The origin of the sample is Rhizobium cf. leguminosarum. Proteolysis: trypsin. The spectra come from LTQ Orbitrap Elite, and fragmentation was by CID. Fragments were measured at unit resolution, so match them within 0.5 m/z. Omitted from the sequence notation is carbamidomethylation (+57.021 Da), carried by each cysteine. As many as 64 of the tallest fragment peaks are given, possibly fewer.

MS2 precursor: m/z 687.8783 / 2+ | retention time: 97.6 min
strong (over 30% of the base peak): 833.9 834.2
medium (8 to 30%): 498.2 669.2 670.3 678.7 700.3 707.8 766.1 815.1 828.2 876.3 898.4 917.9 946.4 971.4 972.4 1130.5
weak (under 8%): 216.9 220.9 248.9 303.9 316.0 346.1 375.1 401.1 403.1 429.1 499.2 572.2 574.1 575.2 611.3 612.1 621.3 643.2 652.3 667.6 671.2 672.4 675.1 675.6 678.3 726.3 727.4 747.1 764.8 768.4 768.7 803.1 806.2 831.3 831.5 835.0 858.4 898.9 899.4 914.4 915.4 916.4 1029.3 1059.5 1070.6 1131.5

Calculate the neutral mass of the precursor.
(m/z − 1.00728) × 2 = 1373.742 Da.

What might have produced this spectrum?
LMALDMGALIAGAK
Conf.: confident, 99%

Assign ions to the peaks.
346.1 y4 | 572.2 y6 | 700.3 y8 | 831.5 y9 | 946.4 y10 | 1059.5 y11 | 1130.5 y12 | 916.4 b9 | 898.4 b9-18 | 401.1 a4 | 678.7 p-18^2+ | 1131.5 y12 13C